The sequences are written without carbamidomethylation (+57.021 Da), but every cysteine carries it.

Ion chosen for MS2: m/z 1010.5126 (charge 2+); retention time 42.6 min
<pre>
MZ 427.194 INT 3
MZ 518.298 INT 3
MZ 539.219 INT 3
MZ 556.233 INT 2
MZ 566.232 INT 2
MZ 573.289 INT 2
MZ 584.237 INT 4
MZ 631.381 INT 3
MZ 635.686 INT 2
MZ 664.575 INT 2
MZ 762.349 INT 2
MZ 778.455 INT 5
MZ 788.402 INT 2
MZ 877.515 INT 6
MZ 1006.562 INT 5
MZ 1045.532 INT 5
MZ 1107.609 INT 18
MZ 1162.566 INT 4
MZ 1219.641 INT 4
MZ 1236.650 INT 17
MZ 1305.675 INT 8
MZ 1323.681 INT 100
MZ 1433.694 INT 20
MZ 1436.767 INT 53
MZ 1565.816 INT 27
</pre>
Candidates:
- YGAYEISETEVFILTER - 0.90
Calculated mass: 2018.9837 Da
Matched intensity: 84%
Neutral mass: 2019.011 Da
Order not fixed by the main ion series: Y1-Y4, L14-R17
Matched peaks:
518.298,y4
566.232,b5-H2O
584.237,b5
631.381,y5
778.455,y6
877.515,y7
1006.562,y8
1107.609,y9
1219.641,y10-NH3
1236.650,y10
1305.675,y11-H2O
1323.681,y11
1436.767,y12
1565.816,y13

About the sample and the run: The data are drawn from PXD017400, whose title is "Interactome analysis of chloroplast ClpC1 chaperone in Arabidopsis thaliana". organism=Arabidopsis thaliana. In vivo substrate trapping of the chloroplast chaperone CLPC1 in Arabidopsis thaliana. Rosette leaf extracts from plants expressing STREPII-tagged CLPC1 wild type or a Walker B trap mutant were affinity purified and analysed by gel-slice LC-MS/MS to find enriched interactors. The sample: material: rosette leaf, StrepTactin affinity eluate. For digestion, trypsin was used. What were the spectra measured on? Q Exactive.